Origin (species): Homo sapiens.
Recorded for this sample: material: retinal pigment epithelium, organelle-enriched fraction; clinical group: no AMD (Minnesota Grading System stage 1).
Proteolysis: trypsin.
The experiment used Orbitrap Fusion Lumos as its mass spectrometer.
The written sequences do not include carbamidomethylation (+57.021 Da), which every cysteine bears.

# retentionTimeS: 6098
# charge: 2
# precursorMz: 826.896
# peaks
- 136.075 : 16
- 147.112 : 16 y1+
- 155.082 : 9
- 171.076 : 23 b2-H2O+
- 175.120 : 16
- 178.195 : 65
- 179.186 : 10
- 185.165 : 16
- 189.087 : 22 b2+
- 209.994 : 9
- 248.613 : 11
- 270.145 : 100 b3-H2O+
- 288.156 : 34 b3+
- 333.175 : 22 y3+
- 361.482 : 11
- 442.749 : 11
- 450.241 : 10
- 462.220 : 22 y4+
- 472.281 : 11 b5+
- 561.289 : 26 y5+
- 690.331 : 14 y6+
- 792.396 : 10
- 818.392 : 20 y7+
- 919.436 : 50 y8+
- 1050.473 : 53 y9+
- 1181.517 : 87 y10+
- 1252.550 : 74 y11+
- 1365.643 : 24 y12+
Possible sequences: {"STVIAMMTQEVEGEK": "99%"}
PTMs: none
Formula: C68H117N17O26S2
Monoisotopic mass: 1651.7797 Da
Share of listed intensity explained: 75%
Cleavages seen: 12 of 14
Neutral mass: 1651.777 Da
Order not fixed by the main ion series: S1-T2, G13-E14